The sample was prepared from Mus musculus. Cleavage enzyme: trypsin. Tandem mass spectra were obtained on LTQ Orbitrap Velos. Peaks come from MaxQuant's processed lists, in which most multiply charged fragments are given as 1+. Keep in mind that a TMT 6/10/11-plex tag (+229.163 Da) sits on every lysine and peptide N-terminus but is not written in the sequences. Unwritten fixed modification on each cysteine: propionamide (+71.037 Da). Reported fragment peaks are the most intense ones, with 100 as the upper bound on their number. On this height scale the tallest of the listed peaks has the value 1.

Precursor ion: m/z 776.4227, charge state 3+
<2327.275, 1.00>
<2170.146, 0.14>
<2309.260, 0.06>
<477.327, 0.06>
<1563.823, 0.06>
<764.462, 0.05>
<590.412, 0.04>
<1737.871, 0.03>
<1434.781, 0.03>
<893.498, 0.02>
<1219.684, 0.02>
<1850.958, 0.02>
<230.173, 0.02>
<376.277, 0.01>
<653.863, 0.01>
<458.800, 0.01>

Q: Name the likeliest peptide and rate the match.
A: {"LKSECESQECITK": 0.99}

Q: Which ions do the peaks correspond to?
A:
230.17 → whole tag
376.28 → y1
458.80 → b4++
477.33 → y2
590.41 → y3
653.86 → b7++
764.46 → y4
893.50 → y5
1219.68 → b6
1434.78 → b8
1563.82 → b9
1737.87 → b10
1850.96 → b11
2327.28 → precursor

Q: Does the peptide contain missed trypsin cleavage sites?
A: The peptide has 1, after K2.

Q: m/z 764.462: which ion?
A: m/z 764.462 represents y4, namely the last 4 residues (CITK), charge 1+.

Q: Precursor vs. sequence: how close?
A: Theoretical m/z = 776.4233, thus error = -0.8 ppm.

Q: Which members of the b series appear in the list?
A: b4, b6, b7, b8, b9, b10 and b11.